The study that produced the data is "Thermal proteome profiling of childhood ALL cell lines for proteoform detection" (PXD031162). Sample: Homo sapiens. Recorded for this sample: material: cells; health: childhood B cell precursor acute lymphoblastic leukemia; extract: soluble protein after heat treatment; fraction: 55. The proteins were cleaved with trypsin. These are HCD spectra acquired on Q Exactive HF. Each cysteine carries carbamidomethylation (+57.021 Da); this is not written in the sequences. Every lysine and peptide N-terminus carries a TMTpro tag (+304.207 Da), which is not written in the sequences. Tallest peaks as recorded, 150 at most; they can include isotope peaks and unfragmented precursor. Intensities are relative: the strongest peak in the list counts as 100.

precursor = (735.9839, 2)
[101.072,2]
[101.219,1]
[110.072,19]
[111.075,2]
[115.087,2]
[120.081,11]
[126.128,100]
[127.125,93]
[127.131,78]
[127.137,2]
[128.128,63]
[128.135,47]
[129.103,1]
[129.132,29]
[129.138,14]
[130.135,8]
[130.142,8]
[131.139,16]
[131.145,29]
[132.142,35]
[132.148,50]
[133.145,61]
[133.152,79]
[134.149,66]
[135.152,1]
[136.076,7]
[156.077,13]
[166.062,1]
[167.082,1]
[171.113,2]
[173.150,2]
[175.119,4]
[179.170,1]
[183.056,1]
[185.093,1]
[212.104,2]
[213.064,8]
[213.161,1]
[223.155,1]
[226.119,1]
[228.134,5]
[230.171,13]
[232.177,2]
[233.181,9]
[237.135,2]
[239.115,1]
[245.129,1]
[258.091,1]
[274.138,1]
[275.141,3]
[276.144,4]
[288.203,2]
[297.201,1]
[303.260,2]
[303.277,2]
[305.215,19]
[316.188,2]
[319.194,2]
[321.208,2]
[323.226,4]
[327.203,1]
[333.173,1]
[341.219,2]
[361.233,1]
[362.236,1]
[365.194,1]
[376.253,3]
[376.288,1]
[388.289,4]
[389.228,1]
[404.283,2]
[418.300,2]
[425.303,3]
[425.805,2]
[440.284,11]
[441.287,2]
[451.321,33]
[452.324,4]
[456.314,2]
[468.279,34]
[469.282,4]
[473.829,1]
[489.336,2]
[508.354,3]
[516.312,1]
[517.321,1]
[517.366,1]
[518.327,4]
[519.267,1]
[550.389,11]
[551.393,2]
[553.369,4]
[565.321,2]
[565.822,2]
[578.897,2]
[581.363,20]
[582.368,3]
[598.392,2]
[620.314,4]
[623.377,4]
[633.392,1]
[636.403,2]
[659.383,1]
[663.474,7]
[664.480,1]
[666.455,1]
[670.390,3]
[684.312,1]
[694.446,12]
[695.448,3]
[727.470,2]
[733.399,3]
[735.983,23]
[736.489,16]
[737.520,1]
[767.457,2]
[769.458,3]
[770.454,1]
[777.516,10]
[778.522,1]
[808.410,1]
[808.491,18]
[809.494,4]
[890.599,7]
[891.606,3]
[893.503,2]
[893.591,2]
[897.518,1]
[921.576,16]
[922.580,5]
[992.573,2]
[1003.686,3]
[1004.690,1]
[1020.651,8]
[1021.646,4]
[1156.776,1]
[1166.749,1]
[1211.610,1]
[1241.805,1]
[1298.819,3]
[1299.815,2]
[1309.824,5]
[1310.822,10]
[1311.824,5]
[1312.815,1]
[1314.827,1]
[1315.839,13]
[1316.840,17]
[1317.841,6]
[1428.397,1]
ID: YILNLVK, 99%
Mods: only the fixed ones
Molecular formula: C58[13C]14H121N11[15N]4O16
Calculated monoisotopic mass: 1469.9467 Da
Mass error: +4.5 ppm
Matched intensity: 79%
Cleavages seen: 6 of 6
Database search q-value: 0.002
Species: Homo sapiens
Precursor neutral mass: 1469.953 Da
Peptide ends: one end was not made by the enzyme
Labelled peaks:
mz,ion
451.321,y1
550.389,y2
663.474,y3
777.516,y4
890.599,y5
1003.686,y6
468.279,b1
581.363,b2
694.446,b3
808.491,b4
921.576,b5
1020.651,b6
440.284,a1
553.369,a2
666.455,a3
727.470,precursor-NH3 2+
735.983,precursor 2+
213.161,internal-LV
228.134,internal-LN
327.203,internal-NLV
341.219,internal-ILN
136.076,immonium Y
305.215,intact tag
126.128,tag reporter
127.125,tag reporter
127.131,tag reporter
127.137,tag reporter
128.128,tag reporter
128.135,tag reporter
129.132,tag reporter
129.138,tag reporter
130.135,tag reporter
130.142,tag reporter
131.139,tag reporter
131.145,tag reporter
132.142,tag reporter
132.148,tag reporter
133.145,tag reporter
133.152,tag reporter
134.149,tag reporter
135.152,tag reporter
441.287,a1 M+1
452.324,y1 M+1
469.282,b1 M+1
551.393,y2 M+1
582.368,b2 M+1
664.480,y3 M+1
695.448,b3 M+1
736.489,precursor 2+ M+1
778.522,y4 M+1
809.494,b4 M+1
891.606,y5 M+1
922.580,b5 M+1
1004.690,y6 M+1
1021.646,b6 M+1